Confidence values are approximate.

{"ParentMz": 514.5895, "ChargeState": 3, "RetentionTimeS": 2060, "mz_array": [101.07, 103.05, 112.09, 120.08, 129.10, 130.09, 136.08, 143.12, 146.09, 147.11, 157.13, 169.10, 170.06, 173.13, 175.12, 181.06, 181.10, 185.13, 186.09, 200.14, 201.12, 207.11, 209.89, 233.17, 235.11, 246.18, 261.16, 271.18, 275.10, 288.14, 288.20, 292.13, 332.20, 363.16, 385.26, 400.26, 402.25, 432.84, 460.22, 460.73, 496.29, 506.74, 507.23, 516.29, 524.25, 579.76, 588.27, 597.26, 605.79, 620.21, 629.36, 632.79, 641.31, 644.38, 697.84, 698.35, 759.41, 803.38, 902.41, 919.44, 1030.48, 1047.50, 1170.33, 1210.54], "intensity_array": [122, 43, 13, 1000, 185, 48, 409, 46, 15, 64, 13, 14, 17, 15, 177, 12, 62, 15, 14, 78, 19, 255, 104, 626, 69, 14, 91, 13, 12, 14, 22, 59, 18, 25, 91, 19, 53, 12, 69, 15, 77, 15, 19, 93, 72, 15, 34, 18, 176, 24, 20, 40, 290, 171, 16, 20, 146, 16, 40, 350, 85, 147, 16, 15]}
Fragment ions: 175.12 [y1 +R], 288.20 [y2 +L], 402.25 [y3 +N], 516.29 [y4 +N], 644.38 [y5 +K], 759.41 [y6 +D], 919.44 [y7 +C(+57.02)], 460.22 [y7²⁺], 1047.50 [y8 +Q], 524.25 [y8²⁺], 605.79 [y9²⁺ +Y], 641.31 [y10²⁺ +A], 697.84 [y11²⁺ +I], 261.16 [b2 +FI], 332.20 [b3 +A], 271.18 [y2-NH3], 902.41 [y7-NH3], 1030.48 [y8-NH3], 632.79 [y10-NH3²⁺], 233.17 [a2], 157.13 [int. IA-CO], 185.13 [int. IA], 207.11 [int. AY-CO], 235.11 [int. AY], 292.13 [int. YQ], 363.16 [int. AYQ], 101.07 [imm. Q], 112.09 [imm. R-NH3], 120.08 [imm. F], 136.08 [imm. Y], 698.35 [y11²⁺ isotope]
Hits: {"FIAYQC(+57.02)DKNNLR": "99%"}
Modifications: carbamidomethylation on C6 | Error: +0.7 ppm | Intensity explained: 80% | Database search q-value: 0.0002 | Neutral mass: 1540.747 Da

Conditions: The sample was taken from Clostridioides difficile 630. Recorded for this sample: strain: 630; material: spores; extract: total spore proteins, urea 8 M. Proteins were cut into peptides with trypsin. MS/MS on Q Exactive HF, fragmentation by HCD.